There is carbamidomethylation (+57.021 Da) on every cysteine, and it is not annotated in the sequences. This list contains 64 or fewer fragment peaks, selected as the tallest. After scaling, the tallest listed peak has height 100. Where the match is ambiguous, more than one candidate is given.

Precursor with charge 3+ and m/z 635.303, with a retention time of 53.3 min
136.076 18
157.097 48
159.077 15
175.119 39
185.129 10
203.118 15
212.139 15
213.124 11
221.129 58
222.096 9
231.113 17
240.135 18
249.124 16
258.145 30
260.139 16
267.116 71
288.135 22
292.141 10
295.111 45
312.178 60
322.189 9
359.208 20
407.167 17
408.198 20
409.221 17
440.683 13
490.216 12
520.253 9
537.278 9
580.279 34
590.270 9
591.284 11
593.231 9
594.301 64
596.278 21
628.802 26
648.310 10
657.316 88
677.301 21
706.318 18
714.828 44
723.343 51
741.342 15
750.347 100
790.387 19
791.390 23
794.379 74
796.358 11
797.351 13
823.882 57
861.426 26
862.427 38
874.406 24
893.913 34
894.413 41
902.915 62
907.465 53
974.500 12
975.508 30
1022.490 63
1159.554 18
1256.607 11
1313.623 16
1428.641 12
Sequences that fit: {"VGTFADGPHDLAEGQSFR": "99%"}
Modifications: none | Elemental formula: C83H122N24O28 | Theoretical neutral mass: 1902.8860 Da | Bond coverage: 17 of 17 | Protein match: Pyruvate kinase (Pden_2276, A1B4C4) | Residues: 77-94 | Taxon: Paracoccus denitrificans | Observed mass: 1902.887 Da | Order not fixed by the main ion series: none
Matched peaks: 157.097 b2, 159.077 int. GT, 175.119 y1, 185.129 int. LA, 221.129 int. TF-CO, 231.113 int. TF-H2O, 240.135 b3-H2O, 249.124 int. TF, 258.145 b3, 260.139 y4-H2O 2+, 292.141 int. GPH, 322.189 y2, 407.167 int. DGPH, 409.221 y3, 490.216 b10-H2O 2+, 520.253 y4-NH3, 537.278 y4, 580.279 y10 2+, 591.284 b6, 594.301 y5, 628.802 y11 2+, 657.316 y12 2+, 706.318 y6-NH3, 714.828 y13 2+, 723.343 y6, 741.342 y14-H2O 2+, 750.347 y14 2+, 794.379 y7, 823.882 y15 2+, 874.406 y16 2+, 893.913 y17-H2O 2+, 894.413 y17-NH3 2+, 902.915 y17 2+, 907.465 y8, 1022.490 y9, 1159.554 y10, 1256.607 y11, 1313.623 y12, 1428.641 y13

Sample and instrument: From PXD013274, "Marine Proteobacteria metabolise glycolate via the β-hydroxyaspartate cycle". The sample comes from Paracoccus denitrificans PD1222. Experimental condition: strain: PD1222; material: cells; time: mid-exponential phase; extract: SDS lysate, tryptic peptides (SP3). For digestion, trypsin was used. Measured on Q Exactive.